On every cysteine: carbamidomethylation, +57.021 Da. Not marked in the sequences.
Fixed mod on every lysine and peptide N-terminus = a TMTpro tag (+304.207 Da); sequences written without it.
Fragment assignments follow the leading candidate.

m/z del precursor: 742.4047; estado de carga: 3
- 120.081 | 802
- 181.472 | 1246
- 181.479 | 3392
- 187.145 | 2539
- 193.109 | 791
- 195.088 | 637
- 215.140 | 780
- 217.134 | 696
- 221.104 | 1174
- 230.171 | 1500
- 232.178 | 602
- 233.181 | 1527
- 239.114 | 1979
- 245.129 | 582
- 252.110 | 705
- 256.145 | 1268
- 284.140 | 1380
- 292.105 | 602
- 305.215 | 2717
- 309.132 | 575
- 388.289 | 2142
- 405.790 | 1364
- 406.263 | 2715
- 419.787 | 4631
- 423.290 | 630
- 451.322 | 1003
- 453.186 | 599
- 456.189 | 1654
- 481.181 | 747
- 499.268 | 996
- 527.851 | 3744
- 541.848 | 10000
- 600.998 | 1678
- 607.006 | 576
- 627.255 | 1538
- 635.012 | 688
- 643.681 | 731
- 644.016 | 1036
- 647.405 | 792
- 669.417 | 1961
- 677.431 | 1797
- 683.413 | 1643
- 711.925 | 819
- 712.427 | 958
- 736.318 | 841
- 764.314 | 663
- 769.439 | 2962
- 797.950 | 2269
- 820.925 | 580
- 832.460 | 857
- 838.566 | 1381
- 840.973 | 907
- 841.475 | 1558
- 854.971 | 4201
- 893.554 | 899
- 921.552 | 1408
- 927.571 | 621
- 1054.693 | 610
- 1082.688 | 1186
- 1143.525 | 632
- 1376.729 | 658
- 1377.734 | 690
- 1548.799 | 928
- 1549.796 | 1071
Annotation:
mz,ion
120.081,imm. F
305.215,cleaved tag
309.132,internal GNH
406.263,b1
419.787,b2^2
456.189,internal PWGD
499.268,y4-18
541.848,b4^2
627.255,internal PWGDGN
677.431,internal KPF
683.413,b6^2
711.925,b7^2
712.427,b7^2 13C
769.439,b8^2
797.950,b9^2
838.566,b2
854.971,b10^2
1054.693,a4
1082.688,b4
1143.525,y10
Best match: TKPFPWGDGNHTLF (high, 99%)
PTMs: only the fixed ones
Molecular formula: C93[13C]14H155N21[15N]4O26
Mass error: -0.2 ppm
Share of listed intensity explained: 46%
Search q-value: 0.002
Observed mass: 2224.192 Da
Residues whose order the peaks leave open: P3-F4, P5-W6, H11-F14

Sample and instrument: The study's record names Homo sapiens and Mus musculus. The sample: run type: fraction series; material: hippocampus; tmt channels: wild type and Crbn knockout mice (4 each); fraction: 7. Proteins were digested with trypsin. Instrument and fragmentation method: Orbitrap Eclipse, HCD.